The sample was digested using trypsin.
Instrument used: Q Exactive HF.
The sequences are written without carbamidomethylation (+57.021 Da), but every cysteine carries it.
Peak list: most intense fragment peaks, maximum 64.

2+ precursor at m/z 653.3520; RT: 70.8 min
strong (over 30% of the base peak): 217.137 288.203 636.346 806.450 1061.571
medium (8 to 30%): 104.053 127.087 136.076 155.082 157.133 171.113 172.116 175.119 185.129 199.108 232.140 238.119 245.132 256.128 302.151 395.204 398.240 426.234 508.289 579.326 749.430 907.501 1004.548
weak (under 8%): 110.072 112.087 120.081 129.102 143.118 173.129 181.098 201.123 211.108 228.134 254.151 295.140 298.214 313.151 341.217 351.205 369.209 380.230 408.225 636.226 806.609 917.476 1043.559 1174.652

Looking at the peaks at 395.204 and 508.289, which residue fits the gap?
Between the peaks lies a gap of 113.085, matching leucine or isoleucine (L/I), for which the residue mass is 113.084.

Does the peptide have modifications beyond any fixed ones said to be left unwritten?
None.

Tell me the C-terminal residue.
Arginine (R)

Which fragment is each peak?
175.119 is y1 +R | 232.140 is y2 +G | 395.204 is y3 +Y | 508.289 is y4 +L | 579.326 is y5 +A | 636.346 is y6 +G | 749.430 is y7 +I | 806.450 is y8 +G | 907.501 is y9 +T | 1004.548 is y10 +P | 1061.571 is y11 +G | 1174.652 is y12 +L | 245.132 is b2 +ML | 302.151 is b3 +G | 1043.559 is y11-18 | 217.137 is a2 | 127.087 is internal GP-28 | 143.118 is internal LG-28 | 155.082 is internal GP | 157.133 is internal AL-28 | 171.113 is internal LG | 181.098 is internal PT-18 | 185.129 is internal AL | 199.108 is internal PT | 228.134 is internal GIG | 238.119 is internal GPT-18 | 256.128 is internal GPT | 313.151 is internal GPTG | 426.234 is internal PTGIG | 104.053 is imm(M) | 112.087 is imm(R-17) | 136.076 is imm(Y)

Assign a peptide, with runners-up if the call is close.
MLGPTGIGALYGR
How sure: firm, 99%

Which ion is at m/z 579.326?
The ion at m/z 579.326 is y5, corresponding to the last 5 residues (ALYGR), charge 1+.

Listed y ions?
y1, y2, y3, y4, y5, y6, y7, y8, y9, y10, y11 and y12.